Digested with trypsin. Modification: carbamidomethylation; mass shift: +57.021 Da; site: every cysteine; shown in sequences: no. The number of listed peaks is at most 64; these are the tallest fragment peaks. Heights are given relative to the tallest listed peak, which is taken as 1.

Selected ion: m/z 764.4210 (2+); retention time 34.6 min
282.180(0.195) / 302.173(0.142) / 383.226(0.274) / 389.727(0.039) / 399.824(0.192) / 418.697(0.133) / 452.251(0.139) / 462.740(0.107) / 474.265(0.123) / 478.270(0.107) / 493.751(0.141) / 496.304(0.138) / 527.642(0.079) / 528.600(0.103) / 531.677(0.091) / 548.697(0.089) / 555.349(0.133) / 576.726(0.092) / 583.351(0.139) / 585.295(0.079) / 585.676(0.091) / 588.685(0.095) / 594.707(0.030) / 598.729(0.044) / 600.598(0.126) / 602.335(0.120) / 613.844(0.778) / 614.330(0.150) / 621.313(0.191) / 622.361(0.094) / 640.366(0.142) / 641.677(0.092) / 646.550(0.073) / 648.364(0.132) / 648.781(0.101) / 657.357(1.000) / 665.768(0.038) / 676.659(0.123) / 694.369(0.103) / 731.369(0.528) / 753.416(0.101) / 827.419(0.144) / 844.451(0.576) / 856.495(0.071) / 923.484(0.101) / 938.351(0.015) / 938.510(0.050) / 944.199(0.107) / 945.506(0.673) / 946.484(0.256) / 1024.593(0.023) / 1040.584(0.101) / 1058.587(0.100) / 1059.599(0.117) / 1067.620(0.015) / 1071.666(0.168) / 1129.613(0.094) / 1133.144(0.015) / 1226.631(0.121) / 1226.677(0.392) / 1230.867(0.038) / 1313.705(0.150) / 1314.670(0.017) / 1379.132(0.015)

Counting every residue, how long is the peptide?
A total of 14 residues.

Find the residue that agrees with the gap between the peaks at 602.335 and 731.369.
The distance between the peaks is 129.034, which fits the residue mass of glutamate (E), 129.043.

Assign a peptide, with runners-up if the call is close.
TLSPALTLEQGLER (very high, 99%)

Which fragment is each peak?
mz,ion
282.180,PAL internal
302.173,b3
452.251,b5-H2O
474.265,y4
555.349,a6
583.351,b6
585.295,y5-NH3
602.335,y5
613.844,y11++
648.364,y12-H2O++
657.357,y12++
731.369,y6
827.419,y7-NH3
844.451,y7
945.506,y8
1040.584,y9-H2O
1058.587,y9
1059.599,y9 13C
1129.613,y10
1226.677,y11
1313.705,y12

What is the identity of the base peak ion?
The ion observed at m/z 657.357 is y12++. It represents the last 12 residues (SPALTLEQGLER), charge 2+.

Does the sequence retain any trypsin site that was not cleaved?
Missed sites: 0.